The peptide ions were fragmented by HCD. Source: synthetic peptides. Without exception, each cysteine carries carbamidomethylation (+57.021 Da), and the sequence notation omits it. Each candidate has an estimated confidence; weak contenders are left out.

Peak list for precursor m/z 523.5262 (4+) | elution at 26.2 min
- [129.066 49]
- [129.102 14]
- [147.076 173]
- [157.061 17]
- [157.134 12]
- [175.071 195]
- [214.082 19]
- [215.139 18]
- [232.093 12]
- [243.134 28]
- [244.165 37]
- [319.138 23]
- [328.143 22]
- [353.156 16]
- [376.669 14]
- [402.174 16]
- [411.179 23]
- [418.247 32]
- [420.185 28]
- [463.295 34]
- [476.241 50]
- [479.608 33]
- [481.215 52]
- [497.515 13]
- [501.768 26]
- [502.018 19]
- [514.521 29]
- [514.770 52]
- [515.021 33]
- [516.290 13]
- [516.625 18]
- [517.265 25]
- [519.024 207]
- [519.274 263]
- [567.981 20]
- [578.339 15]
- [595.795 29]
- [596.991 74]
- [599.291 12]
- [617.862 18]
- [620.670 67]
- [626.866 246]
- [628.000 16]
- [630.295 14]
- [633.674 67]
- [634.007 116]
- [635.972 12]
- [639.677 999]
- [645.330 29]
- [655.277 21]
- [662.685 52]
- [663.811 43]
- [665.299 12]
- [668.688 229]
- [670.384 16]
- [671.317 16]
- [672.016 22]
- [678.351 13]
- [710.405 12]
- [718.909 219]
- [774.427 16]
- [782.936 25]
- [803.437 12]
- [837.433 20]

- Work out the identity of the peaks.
  244.165 -> y2; 463.295 -> y8^2+; 578.339 -> y10^2+; 626.866 -> y11^2+; 418.247 -> y11^3+; 670.384 -> y12^2+; 718.909 -> y13^2+; 479.608 -> y13^3+; 782.936 -> y14^2+; 567.981 -> y15^3+; 596.991 -> y16^3+; 620.670 -> y17^3+; 639.677 -> y18^3+; 668.688 -> y19^3+; 501.768 -> y19^4+; 175.071 -> b2; 232.093 -> b3; 655.277 -> b7; 328.143 -> b7^2+; 376.669 -> b8^2+; 420.185 -> b9^2+; 129.102 -> y1-H2O; 617.862 -> y11-H2O^2+; 774.427 -> y14-NH3^2+; 157.061 -> b2-H2O; 214.082 -> b3-H2O; 319.138 -> b7-H2O^2+; 411.179 -> b9-H2O^2+; 147.076 -> a2; 519.024 -> precursor-H2O^4+; 519.274 -> precursor-NH3^4+; 129.066 -> int GA; 215.139 -> int TL; 243.134 -> int EL; 353.156 -> int SHQ; 502.018 -> y19^4+ iso1

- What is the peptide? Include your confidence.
  SSGASHQPSPTELRPTLTPK, secure, 99%